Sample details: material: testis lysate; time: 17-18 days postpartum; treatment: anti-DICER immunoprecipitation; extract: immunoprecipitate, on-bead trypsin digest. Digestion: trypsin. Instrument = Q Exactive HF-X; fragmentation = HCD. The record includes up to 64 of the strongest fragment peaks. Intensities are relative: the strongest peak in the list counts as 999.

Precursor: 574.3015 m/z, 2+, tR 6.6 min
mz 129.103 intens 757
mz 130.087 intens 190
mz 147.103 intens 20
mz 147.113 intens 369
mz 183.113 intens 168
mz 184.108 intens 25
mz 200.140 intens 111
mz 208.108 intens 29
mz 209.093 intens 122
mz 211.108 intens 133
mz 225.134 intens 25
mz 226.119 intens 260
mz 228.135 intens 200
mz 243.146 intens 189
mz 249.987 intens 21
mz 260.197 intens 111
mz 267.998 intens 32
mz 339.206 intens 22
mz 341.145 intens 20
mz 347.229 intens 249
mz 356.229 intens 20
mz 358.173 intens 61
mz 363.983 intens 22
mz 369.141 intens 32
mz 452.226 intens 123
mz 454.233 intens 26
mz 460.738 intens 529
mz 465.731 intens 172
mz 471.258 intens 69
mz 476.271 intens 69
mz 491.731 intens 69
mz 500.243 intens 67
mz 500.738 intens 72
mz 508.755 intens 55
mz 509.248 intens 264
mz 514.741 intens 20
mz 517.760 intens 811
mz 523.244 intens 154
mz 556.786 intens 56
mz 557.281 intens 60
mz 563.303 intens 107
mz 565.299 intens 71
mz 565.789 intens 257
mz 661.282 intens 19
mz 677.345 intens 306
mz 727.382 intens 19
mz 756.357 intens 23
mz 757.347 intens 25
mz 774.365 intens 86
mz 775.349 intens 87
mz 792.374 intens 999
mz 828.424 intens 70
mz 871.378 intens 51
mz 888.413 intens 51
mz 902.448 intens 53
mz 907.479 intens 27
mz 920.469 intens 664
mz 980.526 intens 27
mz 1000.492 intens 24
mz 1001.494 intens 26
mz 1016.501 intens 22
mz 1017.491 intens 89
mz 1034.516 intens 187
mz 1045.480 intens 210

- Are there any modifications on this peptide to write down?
  The answer is no.

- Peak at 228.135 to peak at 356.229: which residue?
  The spacing of 128.094 matches lysine (K), whose residue mass is 128.095.

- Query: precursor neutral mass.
  It is 1146.588 Da, since (m/z − 1.00728) × 2 gives that value.

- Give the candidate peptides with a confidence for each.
  INKDNSESLK
Estimated confidence: near certain, 99%

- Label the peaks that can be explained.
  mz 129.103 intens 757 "y1-H2O"
mz 130.087 intens 190 "y1-NH3"
mz 147.103 intens 20 "?"
mz 147.113 intens 369 "y1"
mz 183.113 intens 168 "?"
mz 184.108 intens 25 "?"
mz 200.140 intens 111 "a2"
mz 208.108 intens 29 "?"
mz 209.093 intens 122 "?"
mz 211.108 intens 133 "b2-NH3"
mz 225.134 intens 25 "?"
mz 226.119 intens 260 "?"
mz 228.135 intens 200 "b2"
mz 243.146 intens 189 "int(NK)"
mz 249.987 intens 21 "?"
mz 260.197 intens 111 "y2"
mz 267.998 intens 32 "?"
mz 339.206 intens 22 "b3-NH3"
mz 341.145 intens 20 "?"
mz 347.229 intens 249 "y3"
mz 356.229 intens 20 "b3"
mz 358.173 intens 61 "int(NKD)"
mz 363.983 intens 22 "?"
mz 369.141 intens 32 "?"
mz 452.226 intens 123 "y8-NH3++"
mz 454.233 intens 26 "b4-NH3"
mz 460.738 intens 529 "y8++"
mz 465.731 intens 172 "?"
mz 471.258 intens 69 "b4"
mz 476.271 intens 69 "y4"
mz 491.731 intens 69 "?"
mz 500.243 intens 67 "?"
mz 500.738 intens 72 "?"
mz 508.755 intens 55 "y9-H2O++"
mz 509.248 intens 264 "y9-NH3++"
mz 514.741 intens 20 "?"
mz 517.760 intens 811 "y9++"
mz 523.244 intens 154 "?"
mz 556.786 intens 56 "?"
mz 557.281 intens 60 "?"
mz 563.303 intens 107 "y5"
mz 565.299 intens 71 "parent-H2O++"
mz 565.789 intens 257 "parent-NH3++"
mz 661.282 intens 19 "?"
mz 677.345 intens 306 "y6"
mz 727.382 intens 19 "?"
mz 756.357 intens 23 "?"
mz 757.347 intens 25 "?"
mz 774.365 intens 86 "y7-H2O"
mz 775.349 intens 87 "y7-NH3"
mz 792.374 intens 999 "y7"
mz 828.424 intens 70 "?"
mz 871.378 intens 51 "b8-NH3"
mz 888.413 intens 51 "b8"
mz 902.448 intens 53 "?"
mz 907.479 intens 27 "?"
mz 920.469 intens 664 "y8"
mz 980.526 intens 27 "?"
mz 1000.492 intens 24 "?"
mz 1001.494 intens 26 "b9"
mz 1016.501 intens 22 "y9-H2O"
mz 1017.491 intens 89 "y9-NH3"
mz 1034.516 intens 187 "y9"
mz 1045.480 intens 210 "?"

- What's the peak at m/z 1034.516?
  mz=1034.516; ion=y9; description=the last 9 residues (NKDNSESLK), charge 1+

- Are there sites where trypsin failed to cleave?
  1 missed, following K3.

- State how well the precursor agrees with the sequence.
  The calculated m/z equals 574.3013; accordingly, the error equals +0.3 ppm.

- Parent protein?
  5-azacytidine-induced protein 2 (Azi2, Q9QYP6), residues 114 to 123.